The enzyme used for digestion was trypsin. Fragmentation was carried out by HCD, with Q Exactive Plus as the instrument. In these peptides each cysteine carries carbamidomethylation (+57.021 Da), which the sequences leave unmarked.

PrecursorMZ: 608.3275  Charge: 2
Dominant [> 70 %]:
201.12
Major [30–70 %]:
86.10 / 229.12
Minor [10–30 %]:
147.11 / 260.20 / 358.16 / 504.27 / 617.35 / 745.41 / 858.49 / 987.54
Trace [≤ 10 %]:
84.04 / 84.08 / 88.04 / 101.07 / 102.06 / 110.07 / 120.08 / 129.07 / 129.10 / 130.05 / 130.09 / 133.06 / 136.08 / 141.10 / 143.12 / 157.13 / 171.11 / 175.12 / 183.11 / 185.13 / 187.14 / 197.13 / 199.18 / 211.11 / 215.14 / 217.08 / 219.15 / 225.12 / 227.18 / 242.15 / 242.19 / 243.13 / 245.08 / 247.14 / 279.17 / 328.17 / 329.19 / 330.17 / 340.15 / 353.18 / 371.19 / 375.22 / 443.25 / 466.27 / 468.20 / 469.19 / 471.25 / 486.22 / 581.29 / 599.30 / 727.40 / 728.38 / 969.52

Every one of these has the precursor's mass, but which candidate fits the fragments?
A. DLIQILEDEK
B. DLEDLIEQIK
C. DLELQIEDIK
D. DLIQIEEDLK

Candidate C.

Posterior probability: 0.99
Peak assignments: 201.12: a2; 86.10: imm. L/I; 229.12: b2; 358.16: b3; 858.49: y7; 260.20: y2; 987.54: y8; 617.35: y5; 745.41: y6; 147.11: y1; 504.27: y4; 728.38: y6-NH3; 375.22: y3; 129.10: y1-H2O; 102.06: imm. E; 242.15: int(LQ); 215.14: int(LE-CO); 353.18: int(ELQ-H2O); 101.07: imm. Q; 599.30: b5; 84.04: imm. E-H2O; 243.13: int(LE); 727.40: y6-H2O; 471.25: b4; 225.12: int(LE-H2O); 130.09: y1-NH3; 969.52: y8-H2O; 84.08: imm. K-NH3; 371.19: int(ELQ); 486.22: int(QIED); 88.04: a1; 245.08: int(ED); 242.19: y2-H2O; 340.15: b3-H2O; 581.29: b5-H2O; 443.25: a4; 211.11: b2-H2O; 217.08: int(ED-CO); 330.17: a3